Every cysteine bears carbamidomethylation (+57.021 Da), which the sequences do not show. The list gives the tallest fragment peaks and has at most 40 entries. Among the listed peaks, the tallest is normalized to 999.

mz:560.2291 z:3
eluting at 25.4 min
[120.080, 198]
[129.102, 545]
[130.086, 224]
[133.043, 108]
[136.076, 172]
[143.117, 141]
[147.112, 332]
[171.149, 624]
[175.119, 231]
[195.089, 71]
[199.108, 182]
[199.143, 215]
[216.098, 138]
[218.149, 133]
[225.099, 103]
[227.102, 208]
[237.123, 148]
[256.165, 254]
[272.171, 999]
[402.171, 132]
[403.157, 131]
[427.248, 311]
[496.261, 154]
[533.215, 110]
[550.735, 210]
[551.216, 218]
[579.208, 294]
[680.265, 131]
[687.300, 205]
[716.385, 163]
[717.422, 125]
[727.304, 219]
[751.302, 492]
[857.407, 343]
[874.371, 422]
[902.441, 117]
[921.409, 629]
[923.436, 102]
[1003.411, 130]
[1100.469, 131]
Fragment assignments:
120.080,imm F
129.102,y(1)-18
130.086,y(1)-17
133.043,a(1)
147.112,y(1)
403.157,b(7)^2+
550.735,y(9)^2+
579.208,b(5)
727.304,y(6)
751.302,y(13)-17^2+
874.371,y(7)
1003.411,y(8)
1100.469,y(9)
Sequence: CGHSHPEFGSFCEK
Probability correct: 0.90
PTMs: only the fixed ones; Elemental formula: C71H99N21O23S2; Monoisotopic mass: 1677.6664 Da; Intensity explained: 35%; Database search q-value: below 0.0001; From protein: N-sulfoglucosamine sulfohydrolase (100119668, A0A7M7GF08); Neutral mass: 1677.665 Da

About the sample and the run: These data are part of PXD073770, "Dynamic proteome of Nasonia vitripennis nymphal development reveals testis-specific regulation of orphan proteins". The sample material stems from Nasonia vitripennis. The protein sample was treated with trypsin for digestion. Measurements were performed with Q Exactive HF as the instrument.